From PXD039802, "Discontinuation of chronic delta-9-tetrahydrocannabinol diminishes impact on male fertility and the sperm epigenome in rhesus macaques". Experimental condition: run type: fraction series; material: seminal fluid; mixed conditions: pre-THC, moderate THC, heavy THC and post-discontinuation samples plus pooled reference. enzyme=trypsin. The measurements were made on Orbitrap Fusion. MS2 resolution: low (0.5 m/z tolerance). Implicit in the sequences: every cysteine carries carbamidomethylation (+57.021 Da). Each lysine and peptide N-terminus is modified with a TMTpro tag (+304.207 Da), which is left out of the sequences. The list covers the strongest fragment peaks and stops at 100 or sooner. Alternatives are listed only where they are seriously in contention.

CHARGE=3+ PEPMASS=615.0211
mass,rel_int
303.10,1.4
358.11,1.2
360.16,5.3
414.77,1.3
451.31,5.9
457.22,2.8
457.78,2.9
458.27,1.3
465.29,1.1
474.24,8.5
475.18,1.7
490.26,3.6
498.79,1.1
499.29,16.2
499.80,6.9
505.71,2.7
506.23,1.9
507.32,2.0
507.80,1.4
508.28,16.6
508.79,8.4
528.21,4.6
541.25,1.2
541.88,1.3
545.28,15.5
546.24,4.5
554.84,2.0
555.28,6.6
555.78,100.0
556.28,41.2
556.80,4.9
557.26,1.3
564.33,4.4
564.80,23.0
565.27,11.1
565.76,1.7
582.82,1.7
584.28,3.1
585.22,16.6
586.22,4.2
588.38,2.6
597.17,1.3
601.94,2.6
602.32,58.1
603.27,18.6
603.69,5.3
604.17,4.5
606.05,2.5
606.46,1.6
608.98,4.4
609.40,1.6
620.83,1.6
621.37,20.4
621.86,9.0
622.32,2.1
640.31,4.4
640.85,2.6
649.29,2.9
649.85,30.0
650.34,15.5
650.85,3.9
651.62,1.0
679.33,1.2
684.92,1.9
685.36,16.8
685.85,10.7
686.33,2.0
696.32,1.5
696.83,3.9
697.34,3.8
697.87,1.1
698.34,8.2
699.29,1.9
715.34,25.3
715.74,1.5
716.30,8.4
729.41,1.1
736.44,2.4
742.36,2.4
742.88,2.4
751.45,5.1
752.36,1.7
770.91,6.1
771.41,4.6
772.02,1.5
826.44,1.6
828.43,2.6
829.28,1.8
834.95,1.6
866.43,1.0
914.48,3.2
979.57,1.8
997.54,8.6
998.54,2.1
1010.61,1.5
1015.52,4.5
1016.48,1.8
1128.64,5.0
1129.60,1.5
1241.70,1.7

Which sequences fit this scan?
LVAYYTLIGANGQR
Confidence: almost certain, 99%

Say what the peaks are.
360.16 → y(3)+
474.24 → y(4)+
475.18 → y(4)+ 13C
499.29 → b(2)-H2O+
508.28 → b(6)++
528.21 → y(5)-NH3+
545.28 → y(5)+
546.24 → y(5)+ 13C
555.78 → b(7)-H2O++
564.80 → b(7)++
584.28 → y(6)-H2O+
585.22 → y(6)-NH3+
586.22 → y(6)-NH3+ 13C
588.38 → b(3)+
602.32 → y(6)+
603.27 → y(6)+ 13C
621.37 → b(8)++
649.85 → b(9)++
685.36 → b(10)++
698.34 → y(7)-NH3+
699.29 → y(7)-NH3+ 13C
715.34 → y(7)+
751.45 → b(4)+
752.36 → b(4)+ 13C
770.91 → b(12)++
828.43 → y(8)+
829.28 → y(8)+ 13C
914.48 → b(5)+
997.54 → b(6)-H2O+
998.54 → b(6)-H2O+ 13C
1015.52 → b(6)+
1016.48 → b(6)+ 13C
1128.64 → b(7)+
1129.60 → b(7)+ 13C

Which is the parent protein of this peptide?
Complement C3 (C3, H9EXI6), residues 531 to 544; the same sequence is also encoded elsewhere (other genes: 1).